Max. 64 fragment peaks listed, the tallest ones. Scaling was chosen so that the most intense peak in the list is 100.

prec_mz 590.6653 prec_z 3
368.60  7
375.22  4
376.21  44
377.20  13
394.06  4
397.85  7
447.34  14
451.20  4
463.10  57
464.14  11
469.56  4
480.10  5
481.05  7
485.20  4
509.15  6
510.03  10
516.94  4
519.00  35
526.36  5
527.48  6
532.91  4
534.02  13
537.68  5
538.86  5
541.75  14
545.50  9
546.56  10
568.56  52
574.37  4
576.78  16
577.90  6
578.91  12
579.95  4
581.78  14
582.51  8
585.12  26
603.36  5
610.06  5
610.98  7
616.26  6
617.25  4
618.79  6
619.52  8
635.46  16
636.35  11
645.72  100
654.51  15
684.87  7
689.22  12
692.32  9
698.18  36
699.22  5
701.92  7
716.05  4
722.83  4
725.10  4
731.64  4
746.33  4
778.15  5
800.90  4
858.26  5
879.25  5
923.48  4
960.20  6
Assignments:
mz,ion
376.21,y1 +K(+229.16)
463.10,y2 +S
534.02,y3 +A
635.46,y4 +T
581.78,y9(2+)
510.03,b2 +(+229.16)-S(+79.97)L
568.56,b8(2+)
654.51,b10(2+) +TA
698.18,b11(2+) +S
519.00,b7(2+) or b8-H3PO4(2+)
377.20,y1+i
464.14,y2+i
Proposed peptide: (+229.16)-S(+79.97)LVQGELVTASK(+229.16) (confidence 0.99)
Mods: a TMT 6/10/11-plex tag on the N-terminus, phosphorylation on S1 and a TMT 6/10/11-plex tag on K12; Calculated mass: 1768.9742 Da; Error: -0.1 ppm; Explained intensity: 42%; Bond coverage: 6 of 11; Source protein: Alpha-adducin (ADD1, P35611); Location: 532-543; Species: Homo sapiens; Observed mass: 1768.974 Da; Stretches of unproven order: S1-L2, Q4-V8

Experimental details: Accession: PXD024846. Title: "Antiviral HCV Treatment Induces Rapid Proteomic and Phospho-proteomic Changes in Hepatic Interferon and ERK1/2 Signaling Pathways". In terms of species, the sample is from Homo sapiens. Conditions of this sample: material: liver biopsy; clinical group: chronic hepatitis C virus infection; treatment: before and after direct-acting antiviral therapy mixed in TMT plex. Spectra were acquired on Orbitrap Fusion. Fragment tolerance: 0.5 m/z.